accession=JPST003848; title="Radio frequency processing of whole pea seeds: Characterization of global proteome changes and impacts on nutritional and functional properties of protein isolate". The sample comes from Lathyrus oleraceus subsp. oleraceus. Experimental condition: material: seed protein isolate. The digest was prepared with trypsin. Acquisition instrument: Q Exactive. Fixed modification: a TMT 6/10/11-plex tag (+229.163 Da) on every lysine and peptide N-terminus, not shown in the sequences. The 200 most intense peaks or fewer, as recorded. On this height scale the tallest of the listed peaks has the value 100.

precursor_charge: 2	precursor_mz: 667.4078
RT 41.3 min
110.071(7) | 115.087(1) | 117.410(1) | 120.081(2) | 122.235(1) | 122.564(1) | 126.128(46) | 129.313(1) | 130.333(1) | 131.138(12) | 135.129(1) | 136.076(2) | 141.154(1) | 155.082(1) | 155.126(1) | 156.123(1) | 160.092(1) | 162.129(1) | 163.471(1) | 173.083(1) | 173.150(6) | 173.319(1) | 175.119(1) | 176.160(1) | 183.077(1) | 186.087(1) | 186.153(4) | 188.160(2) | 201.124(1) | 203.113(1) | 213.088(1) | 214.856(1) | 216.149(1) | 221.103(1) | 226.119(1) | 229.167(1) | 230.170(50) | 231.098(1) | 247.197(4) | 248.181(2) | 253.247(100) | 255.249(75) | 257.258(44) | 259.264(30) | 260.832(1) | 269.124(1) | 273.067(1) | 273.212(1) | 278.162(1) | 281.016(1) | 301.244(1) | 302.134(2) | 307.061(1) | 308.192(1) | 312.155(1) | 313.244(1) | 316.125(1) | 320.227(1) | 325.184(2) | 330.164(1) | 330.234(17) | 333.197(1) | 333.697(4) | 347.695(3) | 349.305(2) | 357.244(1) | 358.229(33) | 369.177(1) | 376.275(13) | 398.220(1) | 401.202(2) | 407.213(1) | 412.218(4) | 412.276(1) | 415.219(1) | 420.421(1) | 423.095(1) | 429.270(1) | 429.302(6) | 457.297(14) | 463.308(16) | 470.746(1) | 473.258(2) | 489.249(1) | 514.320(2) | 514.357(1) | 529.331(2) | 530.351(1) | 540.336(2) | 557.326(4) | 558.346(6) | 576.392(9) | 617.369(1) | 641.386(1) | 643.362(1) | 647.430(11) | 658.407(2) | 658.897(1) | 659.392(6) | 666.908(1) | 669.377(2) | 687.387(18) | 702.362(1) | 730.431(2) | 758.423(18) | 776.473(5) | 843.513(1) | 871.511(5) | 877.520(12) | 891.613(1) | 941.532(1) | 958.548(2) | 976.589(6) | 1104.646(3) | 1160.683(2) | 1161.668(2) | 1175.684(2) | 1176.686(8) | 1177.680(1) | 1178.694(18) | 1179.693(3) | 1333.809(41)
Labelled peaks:
mz,ion
376.275,y1
463.308,y2
576.392,y3
647.430,y4
776.473,y5
877.520,y6
976.589,y7
358.229,b1
457.297,b2
558.346,b3
687.387,b4
758.423,b5
871.511,b6
958.548,b7
540.336,b3-H2O
669.377,b4-H2O
330.234,a1
429.302,a2
530.351,a3
659.392,a4
730.431,a5
843.513,a6
658.407,prec-H2O^2
658.897,prec-NH3^2
1333.809,prec
302.134,internal-TEA
312.155,internal-VTE-H2O
330.164,internal-VTE
401.202,internal-VTEA
415.219,internal-TEAL
230.170,cleaved tag
126.128,reporter ion
131.138,reporter ion
Top candidate: QVTEALSK (99%)
PTMs: only the fixed ones
Elemental formula: C53[13C]8H106N12[15N]2O18
Intensity explained: 49%
Backbone bonds with an ion: 7 of 7
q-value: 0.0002
Order taken from the database: none